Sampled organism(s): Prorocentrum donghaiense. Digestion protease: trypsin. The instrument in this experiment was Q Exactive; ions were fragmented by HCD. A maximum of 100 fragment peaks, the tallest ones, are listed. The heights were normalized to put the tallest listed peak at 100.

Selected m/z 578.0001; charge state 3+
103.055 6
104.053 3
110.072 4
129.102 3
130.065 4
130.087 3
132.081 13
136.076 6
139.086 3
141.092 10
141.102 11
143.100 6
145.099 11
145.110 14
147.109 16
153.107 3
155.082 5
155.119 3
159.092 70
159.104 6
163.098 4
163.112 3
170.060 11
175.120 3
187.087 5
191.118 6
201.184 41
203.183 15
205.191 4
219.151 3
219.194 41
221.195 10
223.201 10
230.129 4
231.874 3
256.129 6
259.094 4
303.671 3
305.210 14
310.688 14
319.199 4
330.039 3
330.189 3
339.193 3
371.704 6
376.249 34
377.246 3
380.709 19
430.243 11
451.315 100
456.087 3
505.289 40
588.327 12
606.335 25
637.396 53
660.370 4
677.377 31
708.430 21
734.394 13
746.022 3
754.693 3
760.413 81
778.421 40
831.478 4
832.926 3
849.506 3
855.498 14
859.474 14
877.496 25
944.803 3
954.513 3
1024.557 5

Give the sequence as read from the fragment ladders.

The uncharged mass of the precursor at m/z 578.0001 (3+) is 1730.978 Da.

y ladder from the C-terminus, baseline water + proton = 19.018:
y1 451.315: +432.297 = K(+304.21)
y2 637.396: +186.081 = W
y3 708.430: +71.034 = A
y4 855.498: +147.068 = F
Whole peptide (MH+) minus the last y ion: 876.49 = an unread stretch

Here is the b series, read from the N-terminus and starting from a proton (1.007):
b1 376.249: +375.242 = A with the terminal +304.21
b2 505.289: +129.040 = E
b3 606.335: +101.046 = T
b4 677.377: +71.042 = A
b5 778.421: +101.044 = T
b6 877.496: +99.075 = V
b7 1024.557: +147.061 = F
Gap between the last b ion and the whole peptide (MH+, less water): 689.42 = an unread stretch

Peptide: (itraq8)-AETATVFAWK(itraq8) | calculated mass: 1730.982 Da.

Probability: 99%
Labelled peaks:
451.32	y1+
637.40	y2+
319.20	y2++
708.43	y3+
855.50	y4+
376.25	b1+
505.29	b2+
606.34	b3+
677.38	b4+
778.42	b5+
877.50	b6+
1024.56	b7+
310.69	y2-NH3++
588.33	b3-H2O+
760.41	b5-H2O+
859.47	b6-H2O+
159.09	immonium W
305.21	cleaved tag